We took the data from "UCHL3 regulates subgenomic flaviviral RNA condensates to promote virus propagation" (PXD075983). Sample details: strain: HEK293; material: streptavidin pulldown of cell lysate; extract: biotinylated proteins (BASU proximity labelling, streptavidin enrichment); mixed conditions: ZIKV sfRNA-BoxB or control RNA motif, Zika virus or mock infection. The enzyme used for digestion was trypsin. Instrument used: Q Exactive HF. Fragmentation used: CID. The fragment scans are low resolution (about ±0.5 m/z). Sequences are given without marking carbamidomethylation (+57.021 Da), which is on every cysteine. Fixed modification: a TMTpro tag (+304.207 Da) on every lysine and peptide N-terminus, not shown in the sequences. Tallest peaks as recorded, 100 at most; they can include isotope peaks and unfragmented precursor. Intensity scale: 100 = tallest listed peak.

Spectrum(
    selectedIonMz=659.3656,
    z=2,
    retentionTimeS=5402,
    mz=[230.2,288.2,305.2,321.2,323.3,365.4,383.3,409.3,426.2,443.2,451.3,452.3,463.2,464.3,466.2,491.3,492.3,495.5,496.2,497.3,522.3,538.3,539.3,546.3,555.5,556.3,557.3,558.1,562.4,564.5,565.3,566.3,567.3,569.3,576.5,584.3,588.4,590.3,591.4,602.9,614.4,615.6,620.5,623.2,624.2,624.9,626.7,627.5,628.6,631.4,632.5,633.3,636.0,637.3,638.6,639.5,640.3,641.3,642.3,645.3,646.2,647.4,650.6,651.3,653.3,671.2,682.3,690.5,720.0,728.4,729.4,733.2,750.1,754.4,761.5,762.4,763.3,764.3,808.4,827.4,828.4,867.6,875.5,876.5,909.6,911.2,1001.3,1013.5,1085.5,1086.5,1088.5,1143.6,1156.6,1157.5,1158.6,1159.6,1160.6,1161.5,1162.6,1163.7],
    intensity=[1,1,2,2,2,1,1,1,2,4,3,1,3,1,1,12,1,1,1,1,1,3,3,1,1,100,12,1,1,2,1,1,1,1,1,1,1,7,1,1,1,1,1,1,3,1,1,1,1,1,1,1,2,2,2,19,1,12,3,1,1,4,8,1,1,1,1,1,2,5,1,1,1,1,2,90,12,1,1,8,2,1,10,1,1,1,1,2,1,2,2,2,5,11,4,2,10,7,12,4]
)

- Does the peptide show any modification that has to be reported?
  Negative.

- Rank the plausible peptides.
  * WVGDLPNGR (secure)

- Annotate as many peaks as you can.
  556.3 [y5], 762.4 [b4], 763.3 [b4+i], 491.3 [b1], 557.3 [y5+i], 875.5 [b5], 827.4 [y8], 650.6 [precursor-18(2+)], 590.3 [b2], 728.4 [y7], 443.2 [y4], 647.4 [b3], 538.3 [y5-18], 463.2 [a1], 828.4 [y8+i], 729.4 [y7+i], 876.5 [b5+i], 492.3 [b1+i], 591.4 [b2+i]

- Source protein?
  Mucin-like protein 1 (MUCL1, Q96DR8), residues 79 to 87.

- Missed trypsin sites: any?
  No, none.